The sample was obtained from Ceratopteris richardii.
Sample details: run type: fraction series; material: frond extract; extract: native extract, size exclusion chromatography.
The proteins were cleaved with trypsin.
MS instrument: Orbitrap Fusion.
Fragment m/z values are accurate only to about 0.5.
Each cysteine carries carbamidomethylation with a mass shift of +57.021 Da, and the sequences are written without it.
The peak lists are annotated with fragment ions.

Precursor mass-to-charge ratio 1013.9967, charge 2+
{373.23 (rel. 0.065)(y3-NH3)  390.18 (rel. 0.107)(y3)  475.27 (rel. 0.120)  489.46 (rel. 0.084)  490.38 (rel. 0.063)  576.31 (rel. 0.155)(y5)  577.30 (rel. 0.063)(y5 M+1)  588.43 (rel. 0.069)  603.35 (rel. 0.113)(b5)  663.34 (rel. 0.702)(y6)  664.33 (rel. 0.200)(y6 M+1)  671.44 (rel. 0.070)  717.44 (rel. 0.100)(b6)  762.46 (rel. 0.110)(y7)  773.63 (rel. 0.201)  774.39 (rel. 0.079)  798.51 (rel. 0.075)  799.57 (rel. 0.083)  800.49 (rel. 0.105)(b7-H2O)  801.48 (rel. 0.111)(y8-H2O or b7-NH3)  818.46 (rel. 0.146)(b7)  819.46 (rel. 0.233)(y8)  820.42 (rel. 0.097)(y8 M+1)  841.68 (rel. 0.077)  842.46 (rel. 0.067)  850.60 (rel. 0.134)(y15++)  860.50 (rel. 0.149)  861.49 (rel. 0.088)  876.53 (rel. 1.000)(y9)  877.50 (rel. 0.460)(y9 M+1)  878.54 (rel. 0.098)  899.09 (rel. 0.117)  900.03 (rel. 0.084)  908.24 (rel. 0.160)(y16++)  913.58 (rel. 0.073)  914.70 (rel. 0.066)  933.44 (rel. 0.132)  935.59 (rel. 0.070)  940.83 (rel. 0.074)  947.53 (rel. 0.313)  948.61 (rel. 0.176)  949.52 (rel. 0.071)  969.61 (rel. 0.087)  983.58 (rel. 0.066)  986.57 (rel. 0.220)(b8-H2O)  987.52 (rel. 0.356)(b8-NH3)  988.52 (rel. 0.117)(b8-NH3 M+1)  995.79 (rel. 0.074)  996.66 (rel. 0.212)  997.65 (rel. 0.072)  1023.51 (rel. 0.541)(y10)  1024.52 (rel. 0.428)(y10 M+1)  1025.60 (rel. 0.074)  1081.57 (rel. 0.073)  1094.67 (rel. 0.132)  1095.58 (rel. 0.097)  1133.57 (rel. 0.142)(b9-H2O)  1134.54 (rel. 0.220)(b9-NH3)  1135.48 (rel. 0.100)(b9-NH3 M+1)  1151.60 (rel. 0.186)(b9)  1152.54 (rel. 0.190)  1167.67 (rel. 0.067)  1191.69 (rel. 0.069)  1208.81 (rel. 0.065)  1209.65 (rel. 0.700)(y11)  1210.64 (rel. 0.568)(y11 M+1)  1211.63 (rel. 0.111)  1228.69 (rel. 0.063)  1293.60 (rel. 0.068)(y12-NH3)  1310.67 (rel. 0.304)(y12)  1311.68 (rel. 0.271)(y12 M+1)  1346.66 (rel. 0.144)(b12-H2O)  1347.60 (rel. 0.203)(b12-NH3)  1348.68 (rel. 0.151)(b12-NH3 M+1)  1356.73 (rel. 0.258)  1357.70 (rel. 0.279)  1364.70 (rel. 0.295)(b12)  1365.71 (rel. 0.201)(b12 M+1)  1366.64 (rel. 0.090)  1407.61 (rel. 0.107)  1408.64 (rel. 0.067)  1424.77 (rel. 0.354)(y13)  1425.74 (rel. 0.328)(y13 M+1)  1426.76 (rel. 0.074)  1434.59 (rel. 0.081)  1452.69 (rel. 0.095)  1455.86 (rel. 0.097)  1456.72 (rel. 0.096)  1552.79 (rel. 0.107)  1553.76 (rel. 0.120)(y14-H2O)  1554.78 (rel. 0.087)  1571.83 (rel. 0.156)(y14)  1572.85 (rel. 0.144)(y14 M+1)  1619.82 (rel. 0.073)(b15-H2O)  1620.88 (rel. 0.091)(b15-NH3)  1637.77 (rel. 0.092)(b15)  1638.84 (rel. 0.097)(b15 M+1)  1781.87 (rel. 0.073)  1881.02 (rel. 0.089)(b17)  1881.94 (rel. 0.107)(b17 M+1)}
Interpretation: VIDQFNTWFGGVSSVQDK (0.99)
Mods: none; Molecular formula: C92H135N23O29; Mass error: -0.4 ppm; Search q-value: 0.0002; Residues whose order the peaks leave open: V1-I2, S14-V15, Q16-D17